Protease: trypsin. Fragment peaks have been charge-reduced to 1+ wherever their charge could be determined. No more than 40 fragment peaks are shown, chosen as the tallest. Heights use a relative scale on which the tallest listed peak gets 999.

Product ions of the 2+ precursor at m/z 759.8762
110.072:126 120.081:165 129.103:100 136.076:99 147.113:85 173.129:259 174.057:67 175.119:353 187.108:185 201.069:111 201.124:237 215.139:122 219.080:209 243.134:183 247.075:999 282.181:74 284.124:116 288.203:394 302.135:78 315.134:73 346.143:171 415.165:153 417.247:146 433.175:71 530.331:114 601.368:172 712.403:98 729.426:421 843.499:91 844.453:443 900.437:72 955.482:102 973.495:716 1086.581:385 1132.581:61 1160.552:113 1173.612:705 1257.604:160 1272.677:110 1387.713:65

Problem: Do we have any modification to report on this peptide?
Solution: The answer is no.

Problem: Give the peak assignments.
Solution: y1 +R = 175.119; y2 +L = 288.203; y3 +E = 417.247; y4 +L = 530.331; y5 +A = 601.368; y6 +Q = 729.426; y7 +D = 844.453; y8 +E = 973.495; y9 +L = 1086.581; y10 +S = 1173.612; y11 +V = 1272.677; y12 +D = 1387.713; b2 +MD = 247.075; b3 +V = 346.143; b4 +S = 433.175; y6-NH3 = 712.403; y8-H2O = 955.482; b4-H2O = 415.165; a2 = 219.080; int(SL-CO) = 173.129; int(VS) = 187.108; int(SL) = 201.124; int(LE-CO) = 215.139; int(LE) = 243.134; int(DVS-H2O) = 284.124; int(DVS) = 302.135

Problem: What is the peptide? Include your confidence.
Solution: MDVSLEDQALELR (99%)

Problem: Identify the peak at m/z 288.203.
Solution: m/z 288.203 is assigned as y2, that is, the last 2 residues (LR), charge 1+.

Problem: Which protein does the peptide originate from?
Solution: Eukaryotic translation initiation factor 3 subunit M (LOC118263919, A0A2H1VD71, Spodoptera frugiperda), residues 8 to 20.

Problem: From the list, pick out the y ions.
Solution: y1, y2, y3, y4, y5, y6, y7, y8, y9, y10, y11 and y12.